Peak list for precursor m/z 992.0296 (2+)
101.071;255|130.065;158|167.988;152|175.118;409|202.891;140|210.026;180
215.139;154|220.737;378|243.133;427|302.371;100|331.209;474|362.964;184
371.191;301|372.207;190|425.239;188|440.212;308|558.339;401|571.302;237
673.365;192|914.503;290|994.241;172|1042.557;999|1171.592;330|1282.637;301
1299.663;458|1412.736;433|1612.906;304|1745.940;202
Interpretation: LEQSLLQEGALQDNLGVR
Est. probability: 99%
Runners-up: -
Modified residues: none; Calculated mass: 1982.0433 Da; Mass error: +0.7 ppm; Backbone bonds with an ion: 11 of 17; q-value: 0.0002
Fragment assignments: 101.071 [imm(Q)] | 175.118 [y(1)] | 215.139 [a(2)] | 243.133 [b(2)] | 331.209 [y(3)] | 371.191 [b(3)] | 440.212 [b(4)-H2O] | 558.339 [y(5)] | 571.302 [b(5)] | 673.365 [y(6)] | 914.503 [y(8)] | 1042.557 [y(10)] | 1171.592 [y(11)] | 1282.637 [y(12)-NH3] | 1299.663 [y(12)] | 1412.736 [y(13)]

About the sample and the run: The proteins had been digested by trypsin. Instrument | Orbitrap Fusion. Note that fragments of known charge are reported as if singly charged.